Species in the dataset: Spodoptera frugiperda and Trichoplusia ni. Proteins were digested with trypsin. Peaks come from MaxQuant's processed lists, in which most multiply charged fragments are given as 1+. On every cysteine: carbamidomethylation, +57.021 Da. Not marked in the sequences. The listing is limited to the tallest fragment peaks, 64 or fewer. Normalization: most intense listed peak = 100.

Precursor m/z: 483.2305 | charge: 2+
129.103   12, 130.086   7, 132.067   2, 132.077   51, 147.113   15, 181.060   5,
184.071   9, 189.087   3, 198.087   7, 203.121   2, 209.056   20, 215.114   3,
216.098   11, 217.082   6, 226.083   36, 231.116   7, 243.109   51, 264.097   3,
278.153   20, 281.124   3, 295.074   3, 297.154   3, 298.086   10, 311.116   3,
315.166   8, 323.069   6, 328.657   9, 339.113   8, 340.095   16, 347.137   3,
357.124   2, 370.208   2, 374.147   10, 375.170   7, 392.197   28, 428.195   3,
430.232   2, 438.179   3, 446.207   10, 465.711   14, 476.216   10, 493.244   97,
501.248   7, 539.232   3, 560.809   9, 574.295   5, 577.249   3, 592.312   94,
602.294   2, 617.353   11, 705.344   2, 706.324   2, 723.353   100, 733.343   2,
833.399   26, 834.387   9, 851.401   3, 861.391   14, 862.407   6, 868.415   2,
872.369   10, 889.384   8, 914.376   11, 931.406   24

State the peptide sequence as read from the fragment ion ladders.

The neutral mass is 964.446 Da for the 2+ precursor at m/z 483.2305.

Stepping through the y ions from the C-terminus, beginning from water plus a proton (19.018):
y1 147.113: +128.095 = K
y2 278.153: +131.040 = M
y3 392.197: +114.044 = N
y4 493.244: +101.047 = T
y5 592.312: +99.068 = V
y6 723.353: +131.041 = M
Delta (MH+ - last y): 242.10 = possibly N + Q

b ladder, read from the N-terminal end, beginning with a proton (1.007):
b2 243.109: +242.102 = possibly N + Q
b3 374.147: +131.038 = M

These singly charged ions give only part of the sequence: <gap 242.102>MVTNMK.

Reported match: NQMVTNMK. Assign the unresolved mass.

Gap 242.102 -> NQ (242.102)
Its calculated mass is 964.447 Da, and the precursor gives 964.446.

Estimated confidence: 99%
Peak labels: y6 (723.353); y4 (493.244); y5 (592.312); b2 (243.109); b2-NH3 (226.083); y3 (392.197); y7-H2O (833.399); y2 (278.153); y1 (147.113); y1-H2O (129.103); internal-TN (216.098); internal-MVTN (446.207); b3 (374.147); y4-NH3 (476.216); y7-NH3 (834.387); internal-VTN (315.166); internal-MV (231.116); y3-NH3 (375.170); internal-TN-H2O (198.087); y1-NH3 (130.086); internal-TNM (347.137); internal-VTN-H2O (297.154); a2 (215.114); y6-H2O (705.344); b3-NH3 (357.124); y6-NH3 (706.324); internal-MV-CO (203.121)